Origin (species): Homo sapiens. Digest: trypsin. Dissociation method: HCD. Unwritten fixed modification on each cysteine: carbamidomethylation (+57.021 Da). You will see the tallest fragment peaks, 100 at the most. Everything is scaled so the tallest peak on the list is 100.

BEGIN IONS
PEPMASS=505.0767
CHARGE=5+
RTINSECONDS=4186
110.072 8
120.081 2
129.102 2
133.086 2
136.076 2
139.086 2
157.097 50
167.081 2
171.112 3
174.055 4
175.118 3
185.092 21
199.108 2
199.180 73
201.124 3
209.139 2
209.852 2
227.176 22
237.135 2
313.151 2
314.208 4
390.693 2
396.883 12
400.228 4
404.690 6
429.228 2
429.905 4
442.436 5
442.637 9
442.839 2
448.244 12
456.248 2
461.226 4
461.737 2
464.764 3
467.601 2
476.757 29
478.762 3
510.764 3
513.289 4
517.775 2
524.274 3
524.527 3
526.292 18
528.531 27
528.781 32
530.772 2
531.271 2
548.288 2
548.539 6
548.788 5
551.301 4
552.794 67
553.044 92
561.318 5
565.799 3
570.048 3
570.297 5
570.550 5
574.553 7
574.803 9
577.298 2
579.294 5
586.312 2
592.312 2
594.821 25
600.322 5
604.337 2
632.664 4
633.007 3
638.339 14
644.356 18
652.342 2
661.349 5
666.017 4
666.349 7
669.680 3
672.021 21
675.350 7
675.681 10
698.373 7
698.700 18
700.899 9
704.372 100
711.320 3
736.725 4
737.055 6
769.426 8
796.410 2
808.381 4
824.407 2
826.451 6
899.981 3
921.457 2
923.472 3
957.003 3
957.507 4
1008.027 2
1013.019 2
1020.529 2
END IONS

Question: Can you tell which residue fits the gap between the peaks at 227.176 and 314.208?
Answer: Peak-to-peak difference 87.032; matches serine (S), residue mass 87.032.

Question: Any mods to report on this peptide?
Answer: The answer is no.

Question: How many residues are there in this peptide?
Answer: 24 residues long.

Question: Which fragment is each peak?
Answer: y1 +R 175.118, y4 +PGA 400.228, y9++ 448.244, y10++ +G 476.757, y11++ +V 526.292, y12++ +H 594.821, y12+++ 396.883, y13++ +V 644.356, y13+++ 429.905, y14++ +L 700.899, y14+++ 467.601, y15++ +H 769.426, y15+++ 513.289, y16++ +N 826.451, y16+++ 551.301, y17++ +F 899.981, y17+++ 600.322, y18++ +N 957.003, y18+++ 638.339, y19+++ +T 672.021, y20+++ +P 704.372, y21+++ +P 736.725, y21^5 442.436, b2 +LI 227.176, b3 +S 314.208, y11-NH3++ 517.775, y12-NH3++ 586.312, a2 199.180, VG-CO internal 129.102, VG internal 157.097, SP-H2O internal 167.081, PT-CO internal 171.112, SP internal 185.092, PT internal 199.108, IS internal 201.124, VH-CO internal 209.139, VH internal 237.135, PTN internal 313.151, PTNFNH internal 711.320, imm(H) 110.072, imm(F) 120.081, y21^5 isotope 442.637, y21^5 2nd isotope 442.839, y21+++ isotope 737.055, y18++ isotope 957.507

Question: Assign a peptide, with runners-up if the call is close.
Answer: LISPPTNFNHLVHVGPANGRPGAR (99%)